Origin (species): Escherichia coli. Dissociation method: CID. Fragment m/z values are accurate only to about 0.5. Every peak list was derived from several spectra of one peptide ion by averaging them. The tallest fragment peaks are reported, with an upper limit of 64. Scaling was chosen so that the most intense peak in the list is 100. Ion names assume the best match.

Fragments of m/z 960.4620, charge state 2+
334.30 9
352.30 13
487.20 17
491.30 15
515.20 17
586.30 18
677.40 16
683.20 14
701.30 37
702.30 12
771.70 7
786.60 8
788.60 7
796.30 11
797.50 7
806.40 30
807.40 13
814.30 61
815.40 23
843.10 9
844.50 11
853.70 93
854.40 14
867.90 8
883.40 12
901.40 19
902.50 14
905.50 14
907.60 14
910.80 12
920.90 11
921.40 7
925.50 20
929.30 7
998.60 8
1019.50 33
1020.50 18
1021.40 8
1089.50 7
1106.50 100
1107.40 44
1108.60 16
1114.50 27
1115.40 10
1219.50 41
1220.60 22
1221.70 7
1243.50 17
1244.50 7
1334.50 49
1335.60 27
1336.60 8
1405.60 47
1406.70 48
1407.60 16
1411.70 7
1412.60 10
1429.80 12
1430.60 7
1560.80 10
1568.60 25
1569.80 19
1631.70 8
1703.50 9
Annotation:
y5 491.30
y7 677.40
y8 806.40
y9 905.50
y10 1019.50
y11 1106.50
y12 1219.50
y13 1334.50
y14 1405.60
y15 1568.60
y16^2 853.70
y17^2 910.80
b3 352.30
b4 515.20
b5 586.30
b6 701.30
b7 814.30
b8 901.40
b10 1114.50
b11 1243.50
b14 1560.80
b15 1631.70
y11-NH3 1089.50
y16-H2O^2 844.50
b6-H2O 683.20
b7-H2O 796.30
b8-H2O 883.40
b13-H2O 1411.70
b13-NH3 1412.60
a4 487.20
b6 isotope 702.30
y8 isotope 807.40
b7 isotope 815.40
b8 isotope 902.50
y10 isotope 1020.50
y11 isotope 1107.40
b10 isotope 1115.40
y12 isotope 1220.60
b11 isotope 1244.50
y13 isotope 1335.60
y14 isotope 1406.70
First choice: VDHYADLSNVESVMAAAK (confidence 0.99)
Mods: none; Calculated monoisotopic mass: 1918.9095 Da; Matched intensity: 81%; Source protein: 3-dehydroquinate dehydratase (aroD, P05194); Location: 49-66; Protein's organism: Escherichia coli; Stretches of unproven order: S12-V13, A16-K18